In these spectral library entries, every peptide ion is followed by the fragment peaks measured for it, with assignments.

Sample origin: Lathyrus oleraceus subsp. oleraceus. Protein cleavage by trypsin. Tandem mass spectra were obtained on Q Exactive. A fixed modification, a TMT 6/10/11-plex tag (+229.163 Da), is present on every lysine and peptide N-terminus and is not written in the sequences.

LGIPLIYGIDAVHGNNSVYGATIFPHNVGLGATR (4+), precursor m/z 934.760
#1 1021.554 <100> y10
#2 513.360 <94> b3
#3 110.072 <68> immonium H
#4 723.498 <58> b5
#5 230.170 <57> intact tag
#6 253.249 <56>
#7 136.076 <52> immonium Y
#8 836.583 <50> b6
#9 400.276 <48> b2
#10 255.254 <48>
#11 924.498 <43> y9
#12 787.444 <43> y8
#13 257.260 <40>
#14 259.268 <33>
#15 1168.623 <31> y11
#16 485.365 <29> a3
#17 235.118 <28> int. PH
#18 120.081 <28> immonium F
#19 574.332 <28> y6
#20 673.398 <25> y7
#21 248.181 <23>
#22 1946.067 <23> b17-18
#23 1454.884 <20> b12
#24 376.276 <19>
#25 1964.085 <19> b17
#26 1056.667 <19> b8
#27 1284.773 <17> b10
#28 343.254 <16> b1
#29 1023.571 <16> b18-17^2
#30 699.388 <15>
#31 175.119 <14> y1
#32 999.640 <14> b7
#33 315.260 <13> a1
#34 1877.044 <11> b16
#35 2438.331 <11>
#36 211.144 <10> int. IP
#37 449.203 <10> int. YGID
#38 1355.814 <10> b11
#39 500.327 <10>
#40 221.092 <9> int. YG
Estimated confidence: firm, 99%

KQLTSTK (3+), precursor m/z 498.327
#1 253.249 <100>
#2 255.252 <71>
#3 257.262 <44>
#4 1492.969 <38> precursor
#5 1337.845 <32>
#6 259.268 <28>
#7 230.170 <28> intact tag
#8 1335.838 <19>
#9 715.486 <16> b2
#10 687.490 <12> a2
#11 800.575 <10> a3
#12 665.404 <10> y4
#13 930.606 <10>
#14 1182.739 <9>
#15 1184.734 <9>
#16 564.355 <9> y3
#17 828.573 <8> b3
#18 376.275 <8> y1
#19 669.928 <7>
#20 559.433 <7> a1
#21 1178.717 <5>
#22 1263.803 <5>
#23 1135.708 <5>
#24 906.545 <4> y6
#25 294.217 <4> b1^2
#26 247.196 <3>
#27 477.324 <3> y2
#28 465.313 <3> b4^2
#29 186.153 <3>
#30 432.312 <3>
#31 173.150 <3>
#32 560.368 <3>
#33 778.485 <2> y5
#34 667.924 <2>
#35 587.427 <2> b1
#36 773.477 <2>
#37 451.316 <2>
#38 221.160 <2>
#39 1115.722 <2>
#40 545.356 <2>
Estimated confidence: firm, 99%

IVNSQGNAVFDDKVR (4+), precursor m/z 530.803
#1 343.254 <100> b1
#2 442.323 <87> b2
#3 1008.566 <83> y6
#4 230.170 <73> intact tag
#5 556.365 <69> b3
#6 253.250 <66>
#7 257.263 <55>
#8 746.474 <52> y4
#9 631.445 <51> y3
#10 1107.635 <43> y7
#11 259.266 <41>
#12 315.259 <35> a1
#13 1178.672 <33> y8
#14 1349.738 <30> y10
#15 175.119 <24> y1
#16 625.387 <24> b4-18
#17 643.397 <22> b4
#18 172.072 <20> int. GN
#19 1589.942 <19>
#20 861.499 <18> y5
#21 243.109 <16> int. GNA
#22 705.376 <14>
#23 110.072 <14>
#24 120.081 <13> immonium F
#25 1292.715 <12> y9
#26 991.544 <11> y6-17
#27 459.349 <11>
#28 1332.711 <11> y10-17
#29 1192.609 <10>
#30 414.328 <10> a2
#31 528.371 <9> a3
#32 158.092 <9> y1-17
#33 283.104 <9>
#34 615.402 <8> a4
#35 634.338 <8>
#36 297.156 <8>
#37 376.275 <8>
#38 729.449 <7> y4-17
#39 198.087 <7>
#40 1434.820 <7>
Estimated confidence: firm, 99%